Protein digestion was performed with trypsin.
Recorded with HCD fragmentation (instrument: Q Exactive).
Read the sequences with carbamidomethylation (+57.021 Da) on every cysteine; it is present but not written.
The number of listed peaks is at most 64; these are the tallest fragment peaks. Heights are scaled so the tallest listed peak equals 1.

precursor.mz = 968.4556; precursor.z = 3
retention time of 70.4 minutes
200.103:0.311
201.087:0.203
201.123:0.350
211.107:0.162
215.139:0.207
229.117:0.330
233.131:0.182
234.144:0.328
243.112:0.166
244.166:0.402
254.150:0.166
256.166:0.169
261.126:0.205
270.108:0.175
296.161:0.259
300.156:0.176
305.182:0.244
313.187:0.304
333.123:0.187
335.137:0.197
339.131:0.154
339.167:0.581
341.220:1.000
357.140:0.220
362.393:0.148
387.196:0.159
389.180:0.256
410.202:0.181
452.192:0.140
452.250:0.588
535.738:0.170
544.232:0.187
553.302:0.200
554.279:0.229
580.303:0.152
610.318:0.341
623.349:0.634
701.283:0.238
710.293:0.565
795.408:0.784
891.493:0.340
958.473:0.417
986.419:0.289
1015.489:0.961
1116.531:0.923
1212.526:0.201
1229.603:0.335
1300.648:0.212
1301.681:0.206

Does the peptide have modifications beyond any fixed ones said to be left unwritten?
Yes, it is modified: oxidation on M13.

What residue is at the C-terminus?
K, lysine.

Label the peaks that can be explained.
234.144: y2; 305.182: y3; 452.250: y4; 553.302: y5; 610.318: y6; 795.408: y8; 958.473: y9; 1015.489: y10; 1116.531: y11; 1229.603: y12; 1300.648: y13; 200.103: b2; 313.187: b3; 986.419: b9; 296.161: b3-NH3; 410.202: b4-H2O; 201.123: int ID-CO; 215.139: int LT; 229.117: int ID; 233.131: int M(ox)L-CO; 256.166: int LAA; 261.126: int M(ox)L; 300.156: int AID; 333.123: int GQM(ox)

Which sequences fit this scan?
QAIDSDNNQTGQM(ox)LAALTGYGQGTFASK
How sure: confident

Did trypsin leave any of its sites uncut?
None present.

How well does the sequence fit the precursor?
Since the calculated m/z is 968.4540, the error works out to +1.6 ppm.

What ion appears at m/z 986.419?
The signal at m/z 986.419 corresponds to b9, namely the first 9 residues (QAIDSDNNQ), charge 1+.

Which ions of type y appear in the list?
y2, y3, y4, y5, y6, y8, y9, y10, y11, y12 and y13.